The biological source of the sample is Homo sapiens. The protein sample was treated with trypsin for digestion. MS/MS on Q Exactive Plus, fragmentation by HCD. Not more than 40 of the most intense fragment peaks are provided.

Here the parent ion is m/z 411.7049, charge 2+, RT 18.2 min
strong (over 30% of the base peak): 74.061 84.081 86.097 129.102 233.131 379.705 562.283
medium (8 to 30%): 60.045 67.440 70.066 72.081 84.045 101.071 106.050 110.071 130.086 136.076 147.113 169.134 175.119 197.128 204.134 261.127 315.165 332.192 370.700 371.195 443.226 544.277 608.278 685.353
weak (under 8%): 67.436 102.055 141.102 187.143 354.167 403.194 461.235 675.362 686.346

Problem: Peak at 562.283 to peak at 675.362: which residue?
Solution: With a residue mass of 113.084, leucine or isoleucine (L/I) matches the gap of 113.079.

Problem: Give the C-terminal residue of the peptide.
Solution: Lysine (K).

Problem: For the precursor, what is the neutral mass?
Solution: Multiplying (m/z − 1.00728) by 2 gives a neutral mass of 821.395 Da.

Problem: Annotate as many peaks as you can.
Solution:
- 74.061: Imm-T
- 84.045: Imm-E-H2O
- 84.081: Imm-K-NH3
- 86.097: Imm-L/I
- 101.071: Imm-Q
- 102.055: Imm-E
- 129.102: y1-H2O
- 130.086: y1-NH3
- 147.113: y1
- 197.128: b2-CH4SO
- 204.134: y2
- 233.131: a2
- 261.127: b2
- 315.165: y3-NH3
- 332.192: y3
- 379.705: prec-CH4SO(2+)
- 403.194: prec-NH3(2+)
- 443.226: y4-H2O
- 461.235: y4
- 544.277: y5-H2O
- 562.283: y5
- 675.362: y6

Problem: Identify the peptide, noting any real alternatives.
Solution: {"M(ox)LTEQGK": 0.99}

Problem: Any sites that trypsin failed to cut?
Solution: No missed cleavages.

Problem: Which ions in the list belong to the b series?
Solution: b2.

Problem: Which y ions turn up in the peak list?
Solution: y1, y2, y3, y4, y5 and y6.

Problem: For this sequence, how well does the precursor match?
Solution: Theory gives m/z 411.7049; the error is then -0.1 ppm.